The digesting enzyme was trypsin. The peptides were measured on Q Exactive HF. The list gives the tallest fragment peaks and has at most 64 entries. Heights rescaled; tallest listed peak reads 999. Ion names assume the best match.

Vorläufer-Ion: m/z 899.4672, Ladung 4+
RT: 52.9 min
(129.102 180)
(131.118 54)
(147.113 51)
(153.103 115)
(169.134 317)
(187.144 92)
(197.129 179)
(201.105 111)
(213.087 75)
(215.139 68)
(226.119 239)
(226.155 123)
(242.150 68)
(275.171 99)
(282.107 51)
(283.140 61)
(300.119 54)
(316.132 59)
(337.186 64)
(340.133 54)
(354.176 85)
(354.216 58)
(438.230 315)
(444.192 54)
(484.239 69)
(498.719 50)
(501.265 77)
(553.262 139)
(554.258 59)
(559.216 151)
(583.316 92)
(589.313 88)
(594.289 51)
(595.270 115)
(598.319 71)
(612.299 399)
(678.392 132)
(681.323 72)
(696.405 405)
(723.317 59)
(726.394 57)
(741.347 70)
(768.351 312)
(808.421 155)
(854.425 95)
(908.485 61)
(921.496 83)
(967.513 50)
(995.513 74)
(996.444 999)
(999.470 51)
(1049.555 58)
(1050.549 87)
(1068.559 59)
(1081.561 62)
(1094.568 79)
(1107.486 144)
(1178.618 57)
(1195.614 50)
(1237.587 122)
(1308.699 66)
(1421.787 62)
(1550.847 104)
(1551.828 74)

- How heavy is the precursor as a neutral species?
  3593.840 Da. Working: subtract the proton mass 1.00728 from the m/z, then multiply by 4.

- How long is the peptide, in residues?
  The peptide is 33 residues long.

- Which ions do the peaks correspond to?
  y1-18 129.102 | y1 147.113 | int. PV-28 169.134 | int. TL-28 187.144 | int. PV 197.129 | int. PD 213.087 | int. TL 215.139 | b3 226.119 | int. PK 226.155 | int. LQ 242.150 | y3 275.171 | int. PDS-18 282.107 | int. GPQ 283.140 | int. PDS 300.119 | int. PMS 316.132 | b4 354.176 | y4 438.230 | int. QPMS 444.192 | int. EPKE 484.239 | y9(2+) 498.719 | y5 553.262 | int. PMSQD 559.216 | b6 583.316 | b12-18(2+) 589.313 | b12(2+) 598.319 | int. PKEEQ 612.299 | b7-18 678.392 | y6 681.323 | b7 696.405 | y7 768.351 | b9 908.485 | a10 967.513 | b10 995.513 | y9 996.444 | b20(2+) 1081.561 | b11 1094.568 | y10-17 1107.486 | b12-17 1178.618 | b12 1195.614 | y11 1237.587 | b13 1308.699 | b14 1421.787 | b15 1550.847

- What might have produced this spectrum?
  * AGPQKTLPDSVTIIEPKEEQPVLQPMSQDYGAK, 99%

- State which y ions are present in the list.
  y1, y3, y4, y5, y6, y7, y9 and y11.

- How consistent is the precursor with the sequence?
  theoretical_mz=899.4645; error=+3.1 ppm.

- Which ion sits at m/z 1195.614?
  m/z 1195.614 is b12: the first 12 residues (AGPQKTLPDSVT), charge 1+.

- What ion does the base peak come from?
  For m/z 996.444, the assignment is y9: the last 9 residues (PMSQDYGAK), charge 1+.